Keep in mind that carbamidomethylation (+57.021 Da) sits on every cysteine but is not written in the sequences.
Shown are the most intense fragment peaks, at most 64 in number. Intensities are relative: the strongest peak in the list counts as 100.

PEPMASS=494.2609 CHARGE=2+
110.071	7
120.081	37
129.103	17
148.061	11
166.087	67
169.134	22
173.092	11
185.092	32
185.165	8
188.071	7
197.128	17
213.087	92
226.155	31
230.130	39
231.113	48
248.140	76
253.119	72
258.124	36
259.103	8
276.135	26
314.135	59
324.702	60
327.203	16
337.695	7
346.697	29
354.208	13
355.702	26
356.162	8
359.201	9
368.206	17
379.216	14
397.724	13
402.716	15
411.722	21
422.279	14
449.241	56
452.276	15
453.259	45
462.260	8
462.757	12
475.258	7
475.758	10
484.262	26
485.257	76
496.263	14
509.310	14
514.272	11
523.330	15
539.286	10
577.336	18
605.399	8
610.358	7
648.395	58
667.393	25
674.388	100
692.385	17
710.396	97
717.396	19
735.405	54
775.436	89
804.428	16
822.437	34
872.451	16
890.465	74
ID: PDTPKPVSF (0.99)
PTMs: none; Elemental formula: C46H70N10O14; Taxon: Homo sapiens; Observed mass: 986.507 Da; Order not shown by the fragments: P6-V7
Ion assignments: 120.081 -> immonium F, 166.087 -> y1, 169.134 -> PV-CO internal, 185.092 -> a2, 197.128 -> PV internal, 213.087 -> b2, 226.155 -> PK internal, 253.119 -> y2, 314.135 -> b3, 327.203 -> TPK internal, 337.695 -> y6++, 359.201 -> b7-H2O++, 368.206 -> b7++, 379.216 -> y7-H2O++, 402.716 -> b8-H2O++, 411.722 -> b8++, 422.279 -> PKPV internal, 449.241 -> y4, 485.257 -> parent-H2O++, 509.310 -> PKPVS internal, 539.286 -> b5, 577.336 -> y5, 674.388 -> y6, 717.396 -> b7-H2O, 735.405 -> b7, 775.436 -> y7, 804.428 -> b8-H2O, 822.437 -> b8, 872.451 -> y8-H2O, 890.465 -> y8

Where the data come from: Species of origin: Homo sapiens. Sample conditions: material: sperm; extract: acid-extracted protamines, gel bands of protamine 1 and 2. Proteins were digested with chymotrypsin. Acquisition was done on Orbitrap Fusion Lumos.